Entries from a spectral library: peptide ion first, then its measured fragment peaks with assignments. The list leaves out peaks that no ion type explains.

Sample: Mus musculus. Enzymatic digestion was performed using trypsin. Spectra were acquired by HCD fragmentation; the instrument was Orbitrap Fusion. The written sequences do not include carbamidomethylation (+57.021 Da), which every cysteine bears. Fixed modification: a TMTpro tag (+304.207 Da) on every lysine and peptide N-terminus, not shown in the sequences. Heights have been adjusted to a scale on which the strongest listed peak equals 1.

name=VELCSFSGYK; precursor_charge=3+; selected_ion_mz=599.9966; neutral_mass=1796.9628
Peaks
102.055 <0.03> Imm-E
120.081 <0.82> Imm-F
136.076 <0.28> Imm-Y
207.113 <0.16> int(SF-CO)
217.098 <0.04> int(SF-H2O)
235.108 <0.09> int(SF)
305.215 <0.12> intact tag
307.696 <0.07> y2++
376.289 <0.09> a1
404.284 <0.35> b1
451.321 <0.77> y1
505.333 <0.03> a2
533.327 <1.00> b2
614.384 <0.29> y2
618.417 <0.04> a3
646.410 <0.49> b3
671.407 <0.44> y3
740.422 <0.04> y4-H2O
758.439 <0.39> y4
778.446 <0.05> a4
788.434 <0.03> b4-H2O
806.441 <0.33> b4
865.482 <0.05> a5
875.463 <0.35> b5-H2O
893.473 <0.34> b5
905.505 <0.05> y5
992.538 <0.07> y6
1166.577 <0.03> b8-H2O
1184.601 <0.04> b8
//
Estimated confidence: 0.99

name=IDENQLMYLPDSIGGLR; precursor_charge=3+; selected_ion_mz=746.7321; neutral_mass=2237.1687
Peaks
104.053 <0.14> Imm-M
136.076 <0.43> Imm-Y
175.119 <0.31> y1
305.216 <0.27> intact tag
418.301 <0.44> b1
533.327 <0.27> b2
602.364 <0.26> y6
662.369 <0.15> b3
776.408 <0.16> b4
814.443 <1.00> y8
904.472 <0.74> b5
927.529 <0.14> y9
1017.561 <0.24> b6
1090.592 <0.34> y10
1221.634 <0.38> y11
//
Estimated confidence: 0.99